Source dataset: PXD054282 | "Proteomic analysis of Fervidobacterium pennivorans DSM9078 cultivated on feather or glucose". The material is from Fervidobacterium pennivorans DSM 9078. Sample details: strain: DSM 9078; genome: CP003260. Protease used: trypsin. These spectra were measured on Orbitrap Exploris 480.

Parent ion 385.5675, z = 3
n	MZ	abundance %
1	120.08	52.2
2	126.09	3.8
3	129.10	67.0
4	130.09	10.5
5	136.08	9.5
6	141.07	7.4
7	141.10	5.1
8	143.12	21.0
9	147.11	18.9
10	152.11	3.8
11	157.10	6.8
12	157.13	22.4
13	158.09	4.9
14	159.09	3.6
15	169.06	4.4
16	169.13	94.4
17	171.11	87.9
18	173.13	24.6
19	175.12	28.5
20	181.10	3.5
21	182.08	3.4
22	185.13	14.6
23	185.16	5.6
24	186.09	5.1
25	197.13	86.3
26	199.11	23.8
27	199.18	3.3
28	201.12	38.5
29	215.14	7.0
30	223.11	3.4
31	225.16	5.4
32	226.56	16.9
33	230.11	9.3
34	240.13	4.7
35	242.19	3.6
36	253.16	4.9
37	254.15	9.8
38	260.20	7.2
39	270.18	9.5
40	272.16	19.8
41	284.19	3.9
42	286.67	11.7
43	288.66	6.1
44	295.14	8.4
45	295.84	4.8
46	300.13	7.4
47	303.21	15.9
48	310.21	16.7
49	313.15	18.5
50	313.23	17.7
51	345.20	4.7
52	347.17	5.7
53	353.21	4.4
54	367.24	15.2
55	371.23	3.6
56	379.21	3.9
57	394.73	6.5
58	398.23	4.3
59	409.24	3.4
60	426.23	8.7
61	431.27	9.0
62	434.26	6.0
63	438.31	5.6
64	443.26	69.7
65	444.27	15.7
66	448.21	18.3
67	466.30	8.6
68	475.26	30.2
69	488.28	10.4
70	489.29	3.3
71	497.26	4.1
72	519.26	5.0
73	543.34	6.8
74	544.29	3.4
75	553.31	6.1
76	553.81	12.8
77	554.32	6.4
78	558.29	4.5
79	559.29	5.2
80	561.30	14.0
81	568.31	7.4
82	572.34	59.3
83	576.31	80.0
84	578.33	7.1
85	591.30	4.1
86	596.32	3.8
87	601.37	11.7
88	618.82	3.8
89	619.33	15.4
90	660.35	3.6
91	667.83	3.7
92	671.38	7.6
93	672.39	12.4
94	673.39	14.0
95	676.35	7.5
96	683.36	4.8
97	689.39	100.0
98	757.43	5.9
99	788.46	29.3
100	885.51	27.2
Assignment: IGVPVITGDRK
Match confidence: 0.99
Other candidates: nothing close
PTMs: none
Monoisotopic mass: 1153.6819 Da
Share of listed intensity explained: 43%
Backbone bonds with an ion: 8 of 10
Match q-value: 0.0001
Taxon: Fervidobacterium pennivorans
Order taken from the database: I1-G2, G8-D9
Marked peaks:
y(1)-H2O: 129.10
y(1)-NH3: 130.09
a(2): 143.12
y(1): 147.11
y(2)++: 152.11
b(2): 171.11
a(3): 242.19
internal GVP: 254.15
b(3): 270.18
internal ITG: 272.16
y(5)++: 288.66
y(2): 303.21
internal PVI: 310.21
y(6)++: 345.20
b(4): 367.24
internal VITG: 371.23
y(7)++: 394.73
y(8)-H2O++: 434.26
a(5): 438.31
y(8)++: 443.26
b(5): 466.30
y(4): 475.26
y(5)-H2O: 558.29
y(5): 576.31
y(6)-H2O: 671.38
y(6): 689.39
y(7): 788.46
y(8): 885.51